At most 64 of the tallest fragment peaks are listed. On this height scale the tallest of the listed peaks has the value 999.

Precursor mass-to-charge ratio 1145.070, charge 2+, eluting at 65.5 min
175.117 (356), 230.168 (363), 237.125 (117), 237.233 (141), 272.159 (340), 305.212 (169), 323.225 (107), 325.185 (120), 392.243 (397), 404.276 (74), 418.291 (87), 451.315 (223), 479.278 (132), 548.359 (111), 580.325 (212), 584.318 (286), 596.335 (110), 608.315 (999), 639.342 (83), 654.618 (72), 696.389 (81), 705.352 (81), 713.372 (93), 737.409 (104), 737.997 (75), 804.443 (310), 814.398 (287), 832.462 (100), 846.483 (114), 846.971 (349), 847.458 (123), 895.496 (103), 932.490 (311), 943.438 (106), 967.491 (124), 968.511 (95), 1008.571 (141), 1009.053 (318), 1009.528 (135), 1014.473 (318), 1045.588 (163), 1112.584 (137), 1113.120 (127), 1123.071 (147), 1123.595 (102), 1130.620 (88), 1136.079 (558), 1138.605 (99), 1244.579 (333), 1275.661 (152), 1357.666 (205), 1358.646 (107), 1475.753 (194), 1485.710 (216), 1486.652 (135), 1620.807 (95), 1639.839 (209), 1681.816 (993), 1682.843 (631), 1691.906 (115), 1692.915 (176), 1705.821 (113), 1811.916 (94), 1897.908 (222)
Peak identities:
  175.117 y1
  584.318 y4
  713.372 y5
  814.398 y6
  943.438 y7
  1014.473 y8
  1244.579 y10
  1357.666 y11
  1485.710 y12
  1681.816 y14
  1897.908 y16
  392.243 b1
  479.278 b2
  608.315 b3
  804.443 b5
  932.490 b6
  1045.588 b7
  1275.661 b9
  1475.753 b11
  1705.821 b13
  580.325 a3
  1136.079 prec-H2O++
  325.185 internal PVQ
  305.212 cleaved tag
Rank 1: [+304.2071]-SSEPVQLTEAETEYFVR [99%]
Modified residues: a TMTpro tag on the N-terminus; Backbone bonds with an ion: 12 of 16; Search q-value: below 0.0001

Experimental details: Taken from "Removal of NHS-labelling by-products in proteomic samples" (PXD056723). Species in the dataset: Homo sapiens and Bos taurus. The study develops a post-labelling treatment to reverse over-labelling of serine, threonine and tyrosine residues by NHS-ester isobaric (TMT) reagents, aiming to improve identification and quantitation. A BSA/casein digest was treated with methanol, ammonium hydroxide, hydroxylamine or methylamine, and TMTpro-labelled Expi293 human cell peptides were quenched with Tris, hydroxylamine or methylamine, then pooled and phospho-enriched to test compatibility with phosphopeptides. Recorded for this sample: strain: Expi293; material: cell line tryptic peptides; treatment: Tris quench. The protease here was trypsin. Run on Orbitrap Ascend, fragmented with HCD.